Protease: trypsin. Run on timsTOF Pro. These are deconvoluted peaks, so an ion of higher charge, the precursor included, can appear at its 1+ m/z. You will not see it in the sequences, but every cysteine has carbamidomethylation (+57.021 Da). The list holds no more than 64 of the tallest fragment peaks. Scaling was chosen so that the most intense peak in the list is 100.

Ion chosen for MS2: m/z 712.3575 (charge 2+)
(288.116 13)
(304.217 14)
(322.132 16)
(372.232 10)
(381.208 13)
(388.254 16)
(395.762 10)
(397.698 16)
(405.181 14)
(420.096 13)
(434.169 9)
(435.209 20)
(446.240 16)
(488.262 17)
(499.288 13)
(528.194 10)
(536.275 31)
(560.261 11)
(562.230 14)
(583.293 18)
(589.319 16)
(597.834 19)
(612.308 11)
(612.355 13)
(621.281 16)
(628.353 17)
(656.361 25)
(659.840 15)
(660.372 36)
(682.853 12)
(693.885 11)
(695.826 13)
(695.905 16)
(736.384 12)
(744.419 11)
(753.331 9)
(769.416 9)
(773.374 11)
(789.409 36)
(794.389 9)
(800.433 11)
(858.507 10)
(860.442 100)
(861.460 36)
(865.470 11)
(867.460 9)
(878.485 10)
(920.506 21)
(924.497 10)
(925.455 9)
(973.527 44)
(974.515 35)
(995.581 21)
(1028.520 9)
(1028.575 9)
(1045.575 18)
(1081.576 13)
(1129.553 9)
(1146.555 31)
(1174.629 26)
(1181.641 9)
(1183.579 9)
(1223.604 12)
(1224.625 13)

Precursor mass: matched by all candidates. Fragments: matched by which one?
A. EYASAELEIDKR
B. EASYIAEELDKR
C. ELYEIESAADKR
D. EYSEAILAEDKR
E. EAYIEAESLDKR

B (EASYIAEELDKR).

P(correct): 99%
Peak annotations: 288.116 is b3, 612.308 is y10^2+, 660.372 is y5, 789.409 is y6, 860.442 is y7, 973.527 is y8, 1223.604 is y10